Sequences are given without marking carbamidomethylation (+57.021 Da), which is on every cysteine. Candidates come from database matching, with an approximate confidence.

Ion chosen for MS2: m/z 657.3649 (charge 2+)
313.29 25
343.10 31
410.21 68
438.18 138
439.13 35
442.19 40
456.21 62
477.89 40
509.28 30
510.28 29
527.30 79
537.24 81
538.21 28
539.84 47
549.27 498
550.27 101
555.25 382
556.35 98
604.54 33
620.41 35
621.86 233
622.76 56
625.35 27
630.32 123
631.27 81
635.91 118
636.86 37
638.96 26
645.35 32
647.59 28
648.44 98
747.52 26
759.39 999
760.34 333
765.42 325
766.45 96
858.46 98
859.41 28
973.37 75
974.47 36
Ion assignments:
313.29 → a4
438.18 → b5-H2O
439.13 → b5-H2O isotope
456.21 → b5
527.30 → a6
537.24 → b6-H2O
538.21 → b6-H2O isotope
549.27 → y4
550.27 → y4 isotope
555.25 → b6
556.35 → b6 isotope
645.35 → y5-NH3
648.44 → parent-H2O 2+
747.52 → b8-H2O
759.39 → y6
760.34 → y6 isotope
765.42 → b8
766.45 → b8 isotope
858.46 → y7
859.41 → y7 isotope
Possible peptides:
  LGGLDVPIPYNR | 0.90
Theoretical neutral mass: 1312.7139 Da | Share of listed intensity explained: 75% | Backbone bonds with an ion: 3 of 11 | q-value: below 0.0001 | Stretches of unproven order: L1-D5, P7-I8, P9-R12

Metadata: Taxonomy: Eubacterium limosum. Conditions of this sample: strain: ATCC 8486; genome: CP019962.1; material: cells; treatment: gamma-butyrobetaine as growth substrate; dose: 50 mM; medium: defined anaerobic low salt medium. Cleaved with trypsin. The spectra were recorded on Orbitrap Fusion. Fragments were measured at unit resolution, so match them within 0.5 m/z.